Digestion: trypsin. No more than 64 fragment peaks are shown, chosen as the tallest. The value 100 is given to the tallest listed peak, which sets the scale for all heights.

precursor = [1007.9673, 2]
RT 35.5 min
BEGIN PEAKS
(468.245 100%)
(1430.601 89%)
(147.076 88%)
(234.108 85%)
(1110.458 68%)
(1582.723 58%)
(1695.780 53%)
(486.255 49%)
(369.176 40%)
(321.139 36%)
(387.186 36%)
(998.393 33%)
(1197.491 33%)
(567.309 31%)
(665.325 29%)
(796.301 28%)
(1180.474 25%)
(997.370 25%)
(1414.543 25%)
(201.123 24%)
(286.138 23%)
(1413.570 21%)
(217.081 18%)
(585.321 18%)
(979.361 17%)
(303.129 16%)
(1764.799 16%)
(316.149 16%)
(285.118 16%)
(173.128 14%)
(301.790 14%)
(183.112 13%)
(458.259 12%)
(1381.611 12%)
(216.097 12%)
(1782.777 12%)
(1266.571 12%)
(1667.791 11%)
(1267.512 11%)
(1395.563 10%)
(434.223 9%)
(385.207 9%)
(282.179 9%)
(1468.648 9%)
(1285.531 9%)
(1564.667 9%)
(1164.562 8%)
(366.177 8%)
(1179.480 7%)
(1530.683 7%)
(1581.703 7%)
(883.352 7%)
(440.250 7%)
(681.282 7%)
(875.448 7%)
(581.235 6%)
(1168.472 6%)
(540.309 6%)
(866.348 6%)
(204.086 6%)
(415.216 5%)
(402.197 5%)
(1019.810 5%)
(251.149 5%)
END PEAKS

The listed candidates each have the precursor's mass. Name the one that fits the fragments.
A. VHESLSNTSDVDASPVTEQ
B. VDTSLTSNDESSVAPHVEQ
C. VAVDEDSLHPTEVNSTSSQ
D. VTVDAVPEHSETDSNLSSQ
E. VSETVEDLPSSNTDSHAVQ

Candidate D. Matched b and y ions per candidate: 2 for A, 2 for B, 5 for C, 10 for D and 2 for E.

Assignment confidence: very strong, 99%
Assigned peaks: 147.076 y1 | 234.108 y2 | 321.139 y3 | 434.223 y4 | 1430.601 y13 | 201.123 b2 | 415.216 b4 | 486.255 b5 | 585.321 b6 | 1581.703 b15 | 216.097 y2-H2O | 217.081 y2-NH3 | 303.129 y3-H2O | 1413.570 y13-NH3 | 183.112 b2-H2O | 282.179 b3-H2O | 468.245 b5-H2O | 567.309 b6-H2O | 1564.667 b15-NH3 | 1764.799 b17-NH3 | 173.128 a2 | 458.259 a5 | 286.138 int(VDA) | 316.149 int(TVD) | 385.207 int(VDAV) | 387.186 int(TVDA) | 402.197 int(SNLS) | 681.282 int(PEHSET)